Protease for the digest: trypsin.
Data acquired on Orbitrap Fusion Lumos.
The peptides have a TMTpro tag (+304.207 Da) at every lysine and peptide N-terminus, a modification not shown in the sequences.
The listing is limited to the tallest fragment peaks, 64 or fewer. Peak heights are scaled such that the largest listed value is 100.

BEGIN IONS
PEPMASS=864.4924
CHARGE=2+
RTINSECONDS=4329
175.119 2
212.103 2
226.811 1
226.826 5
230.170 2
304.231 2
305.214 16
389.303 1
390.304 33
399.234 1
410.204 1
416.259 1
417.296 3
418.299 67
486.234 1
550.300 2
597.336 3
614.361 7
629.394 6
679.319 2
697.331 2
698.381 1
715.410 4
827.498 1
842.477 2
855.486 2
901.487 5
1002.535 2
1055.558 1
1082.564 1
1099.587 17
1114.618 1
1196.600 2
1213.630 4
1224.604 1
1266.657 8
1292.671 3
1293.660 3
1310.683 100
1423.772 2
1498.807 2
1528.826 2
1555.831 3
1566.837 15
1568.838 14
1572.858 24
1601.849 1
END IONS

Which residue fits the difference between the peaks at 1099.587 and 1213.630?
The interval measures 114.043 and matches asparagine (N), residue mass 114.043.

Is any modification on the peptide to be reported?
No, there is none to report.

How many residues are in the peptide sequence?
13 residues in total.

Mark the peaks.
{"y1": 175.119, "int PN": 212.103, "tag ion": 305.214, "a1": 390.304, "y4-17": 399.234, "int PNPT": 410.204, "y4": 416.259, "b1": 418.299, "int PTWT": 486.234, "y10^2": 550.300, "y6-17": 597.336, "y6": 614.361, "b3": 629.394, "int PNPTWT": 697.331, "y7-17": 698.381, "y7": 715.410, "b5": 827.498, "p-18^2": 855.486, "y8": 901.487, "y9": 1002.535, "y10-17": 1082.564, "y10": 1099.587, "b7": 1114.618, "y11-17": 1196.600, "y11": 1213.630, "y12-18": 1292.671, "y12-17": 1293.660, "y12": 1310.683}

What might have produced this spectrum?
IPNPTWTPTAGIR (firm, 99%)

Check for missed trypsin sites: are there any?
None present.

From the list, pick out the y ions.
y1, y4, y6, y7, y8, y9, y10, y11 and y12.

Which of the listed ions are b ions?
b1, b3, b5 and b7.

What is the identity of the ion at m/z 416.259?
The identity of the m/z 416.259 peak is y4: the last 4 residues (AGIR), charge 1+.